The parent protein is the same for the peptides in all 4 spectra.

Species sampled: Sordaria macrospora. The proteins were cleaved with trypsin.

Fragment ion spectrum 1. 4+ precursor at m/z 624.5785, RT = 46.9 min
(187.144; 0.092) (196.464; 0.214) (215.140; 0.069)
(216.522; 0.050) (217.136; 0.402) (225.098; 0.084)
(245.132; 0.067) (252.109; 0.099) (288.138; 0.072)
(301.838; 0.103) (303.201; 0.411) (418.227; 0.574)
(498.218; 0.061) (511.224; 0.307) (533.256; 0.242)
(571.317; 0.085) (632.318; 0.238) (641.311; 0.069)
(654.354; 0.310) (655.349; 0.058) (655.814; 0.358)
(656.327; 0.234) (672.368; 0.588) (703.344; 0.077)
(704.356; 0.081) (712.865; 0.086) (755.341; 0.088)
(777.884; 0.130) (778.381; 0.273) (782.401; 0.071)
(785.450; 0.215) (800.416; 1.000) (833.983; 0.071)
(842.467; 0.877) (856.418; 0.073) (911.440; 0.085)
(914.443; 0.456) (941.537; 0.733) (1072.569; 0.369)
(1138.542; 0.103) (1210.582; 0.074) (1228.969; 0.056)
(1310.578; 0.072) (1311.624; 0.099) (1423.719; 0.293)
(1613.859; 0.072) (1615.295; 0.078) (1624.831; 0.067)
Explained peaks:
m/z 303.201: y3 +GVK
m/z 418.227: y4 +N[Deamidated]
m/z 533.256: y5 +D
m/z 632.318: y6 +V
m/z 800.416: y8 +PA
m/z 914.443: y9 +N
m/z 1138.542: y11 +SH
m/z 655.814: y13²⁺ +TA
m/z 1423.719: y14 +I
m/z 777.884: y15²⁺ +M
m/z 571.317: b5
m/z 672.368: b6 +T
m/z 785.450: b7 +I
m/z 842.467: b8 +G
m/z 941.537: b9 +V
m/z 1072.569: b10 +M
m/z 782.401: y8-H2O
m/z 703.344: y14-H2O²⁺
m/z 654.354: b6-H2O
m/z 655.349: b6-NH3
m/z 187.144: int. TI-CO
m/z 215.140: int. TI
m/z 217.136: int. MI-CO
m/z 225.098: int. SH
m/z 245.132: int. MI
m/z 252.109: int. HN
m/z 288.138: int. GVM
m/z 498.218: int. PAVDN[Deamidated]
Suggested sequence: KLNSQTIGVMITASHNPAVDN[Deamidated]GVK - 0.99

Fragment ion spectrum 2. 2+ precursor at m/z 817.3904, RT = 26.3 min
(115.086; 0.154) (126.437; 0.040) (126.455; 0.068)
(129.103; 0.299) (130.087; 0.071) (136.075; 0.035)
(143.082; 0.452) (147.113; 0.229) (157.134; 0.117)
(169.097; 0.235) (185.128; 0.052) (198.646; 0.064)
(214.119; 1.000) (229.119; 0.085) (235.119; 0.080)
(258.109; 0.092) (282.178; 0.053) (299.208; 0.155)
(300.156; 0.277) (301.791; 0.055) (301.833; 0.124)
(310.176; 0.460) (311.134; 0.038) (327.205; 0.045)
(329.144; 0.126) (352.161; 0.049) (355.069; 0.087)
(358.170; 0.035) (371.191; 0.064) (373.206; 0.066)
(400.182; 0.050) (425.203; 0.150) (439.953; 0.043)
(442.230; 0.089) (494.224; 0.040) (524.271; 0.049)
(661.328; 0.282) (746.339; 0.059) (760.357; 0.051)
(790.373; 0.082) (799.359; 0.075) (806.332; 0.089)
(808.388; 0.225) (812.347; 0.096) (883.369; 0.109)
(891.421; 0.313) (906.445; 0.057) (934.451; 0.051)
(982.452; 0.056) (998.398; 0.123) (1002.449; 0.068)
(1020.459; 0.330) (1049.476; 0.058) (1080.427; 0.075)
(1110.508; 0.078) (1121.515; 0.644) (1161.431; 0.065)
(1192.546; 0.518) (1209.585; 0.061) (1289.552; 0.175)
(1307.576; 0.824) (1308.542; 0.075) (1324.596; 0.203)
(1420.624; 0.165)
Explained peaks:
m/z 147.113: y1 +K
m/z 310.176: y2 +Y
m/z 425.203: y3 +D
m/z 524.271: y4 +V
m/z 661.328: y5 +H
m/z 790.373: y6 +E
m/z 891.421: y7 +T
m/z 1020.459: y8 +E
m/z 1121.515: y9 +T
m/z 1192.546: y10 +A
m/z 1307.576: y11 +D
m/z 143.082: b2 +AA
m/z 214.119: b3 +A
m/z 327.205: b4 +L
m/z 442.230: b5 +D
m/z 1110.508: b11
m/z 1209.585: b12 +V
m/z 1324.596: b13 +D
m/z 129.103: y1-H2O
m/z 130.087: y1-NH3
m/z 1002.449: y8-H2O
m/z 115.086: a2
m/z 299.208: a4
m/z 808.388: parent-H2O²⁺
m/z 157.134: int. AL-CO
m/z 185.128: int. AL
m/z 229.119: int. LD
m/z 300.156: int. ALD
m/z 352.161: int. HVD
m/z 371.191: int. AALD
m/z 136.075: immonium Y
Suggested sequence: AAALDATETEHVDYK - 0.99

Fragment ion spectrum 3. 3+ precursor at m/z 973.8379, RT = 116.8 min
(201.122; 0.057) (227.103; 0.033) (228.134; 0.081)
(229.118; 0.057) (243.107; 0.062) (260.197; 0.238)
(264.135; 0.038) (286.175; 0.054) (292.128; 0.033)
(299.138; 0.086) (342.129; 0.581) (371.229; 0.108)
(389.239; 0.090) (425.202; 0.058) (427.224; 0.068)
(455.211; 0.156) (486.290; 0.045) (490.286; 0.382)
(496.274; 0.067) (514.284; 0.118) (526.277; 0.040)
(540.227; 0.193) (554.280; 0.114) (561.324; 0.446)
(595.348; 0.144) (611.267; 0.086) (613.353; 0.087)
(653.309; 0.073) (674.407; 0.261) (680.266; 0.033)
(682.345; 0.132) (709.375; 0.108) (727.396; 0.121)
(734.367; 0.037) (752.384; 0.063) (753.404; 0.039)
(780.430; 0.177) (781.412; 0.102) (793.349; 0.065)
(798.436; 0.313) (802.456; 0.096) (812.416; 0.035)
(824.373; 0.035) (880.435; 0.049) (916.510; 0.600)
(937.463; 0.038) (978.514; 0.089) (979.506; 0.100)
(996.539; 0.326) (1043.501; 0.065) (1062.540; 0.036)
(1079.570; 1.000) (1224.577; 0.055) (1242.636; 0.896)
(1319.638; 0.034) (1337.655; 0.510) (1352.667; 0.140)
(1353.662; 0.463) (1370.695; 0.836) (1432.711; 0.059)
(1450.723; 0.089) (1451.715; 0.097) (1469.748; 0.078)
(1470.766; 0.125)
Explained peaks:
m/z 260.197: y2 +LK
m/z 389.239: y3 +E
m/z 490.286: y4 +T
m/z 561.324: y5 +A
m/z 674.407: y6 +L
m/z 802.456: y7 +Q
m/z 916.510: y8 +N
m/z 1079.570: y9 +Y
m/z 1242.636: y10 +Y
m/z 1370.695: y11 +Q
m/z 1469.748: y12 +V
m/z 286.175: b3 +LAT
m/z 514.284: b5 +N[Deamidated]L
m/z 613.353: b6 +V
m/z 727.396: b7 +N
m/z 798.436: b8 +A
m/z 996.539: b10 +PT
m/z 1337.655: b13 +PED
m/z 1450.723: b14 +L
m/z 371.229: y3-H2O
m/z 1062.540: y9-NH3
m/z 1352.667: y11-H2O
m/z 1353.662: y11-NH3
m/z 496.274: b5-H2O
m/z 595.348: b6-H2O
m/z 780.430: b8-H2O
m/z 781.412: b8-NH3
m/z 978.514: b10-H2O
m/z 979.506: b10-NH3
m/z 1319.638: b13-H2O
m/z 486.290: a5
m/z 201.122: int. N[Deamidated]L-CO
m/z 227.103: int. PE
m/z 228.134: int. VQ
m/z 229.118: int. N[Deamidated]L
m/z 243.107: int. NQ
m/z 264.135: int. QY-CO
m/z 292.128: int. QY
m/z 342.129: int. PED
m/z 425.202: int. PTPE
m/z 455.211: int. PEDL
m/z 540.227: int. PTPED
m/z 554.280: int. PEDLV
m/z 653.309: int. PTPEDL
m/z 1451.715: b14 M+1
Suggested sequence: LATN[Deamidated]LVNAPTPEDLVQYYNQLATELK - 0.95

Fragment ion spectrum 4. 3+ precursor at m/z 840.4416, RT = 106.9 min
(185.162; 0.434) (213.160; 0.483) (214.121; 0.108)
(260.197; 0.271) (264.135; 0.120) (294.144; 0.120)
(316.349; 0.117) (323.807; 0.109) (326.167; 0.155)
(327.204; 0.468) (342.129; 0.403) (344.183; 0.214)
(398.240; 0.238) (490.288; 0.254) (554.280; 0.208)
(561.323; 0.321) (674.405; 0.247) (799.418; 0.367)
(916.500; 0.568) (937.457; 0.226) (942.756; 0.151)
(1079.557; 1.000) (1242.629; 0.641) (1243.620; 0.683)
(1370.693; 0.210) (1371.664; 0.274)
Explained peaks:
m/z 260.197: y2 +LK
m/z 490.288: y4 +TE
m/z 561.323: y5 +A
m/z 674.405: y6 +L
m/z 916.500: y8 +NQ
m/z 1079.557: y9 +Y
m/z 1242.629: y10 +Y
m/z 1370.693: y11 +Q
m/z 213.160: b2 +LV
m/z 327.204: b3 +N
m/z 398.240: b4 +A
m/z 937.457: b9
m/z 185.162: a2
m/z 342.129: int. PED
m/z 344.183: int. TEL
m/z 554.280: int. PEDLV
Suggested sequence: LVNAPTPEDLVQYYNQLATELK - 0.99

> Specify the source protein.
Phosphoacetylglucosamine mutase (SMACR_05188, A0A8S8ZSI7).

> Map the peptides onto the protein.
KLNSQTIGVMITASHNPAVDNGVK (57-80), LATNLVNAPTPEDLVQYYNQLATELK (96-121), LVNAPTPEDLVQYYNQLATELK (100-121), AAALDATETEHVDYK (148-162).

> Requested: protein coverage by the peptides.
Residue count: 65 covered of 547 total (12%).